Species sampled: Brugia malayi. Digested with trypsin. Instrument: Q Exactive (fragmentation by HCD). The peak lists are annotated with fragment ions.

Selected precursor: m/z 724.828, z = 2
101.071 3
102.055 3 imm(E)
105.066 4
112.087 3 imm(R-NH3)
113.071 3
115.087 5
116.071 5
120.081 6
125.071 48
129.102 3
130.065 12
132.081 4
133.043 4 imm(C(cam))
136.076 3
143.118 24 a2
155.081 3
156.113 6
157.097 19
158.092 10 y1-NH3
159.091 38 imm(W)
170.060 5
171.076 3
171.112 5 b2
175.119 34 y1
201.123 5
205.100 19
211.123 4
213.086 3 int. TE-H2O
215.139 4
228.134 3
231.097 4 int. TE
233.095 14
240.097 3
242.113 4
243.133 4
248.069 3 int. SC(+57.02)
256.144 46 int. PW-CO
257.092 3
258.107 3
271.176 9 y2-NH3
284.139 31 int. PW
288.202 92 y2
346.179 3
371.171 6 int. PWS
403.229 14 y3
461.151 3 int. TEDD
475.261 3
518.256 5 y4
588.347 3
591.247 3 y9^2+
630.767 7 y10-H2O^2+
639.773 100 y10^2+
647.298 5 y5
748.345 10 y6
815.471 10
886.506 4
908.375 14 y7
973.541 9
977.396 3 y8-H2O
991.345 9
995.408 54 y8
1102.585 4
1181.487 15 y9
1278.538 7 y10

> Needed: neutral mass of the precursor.
A neutral mass of 1447.641 Da follows from (m/z − 1.00728) × 2.

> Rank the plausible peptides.
GLPWSC(+57.02)TEDDLR
How sure: very high, 99%
Also possible: none close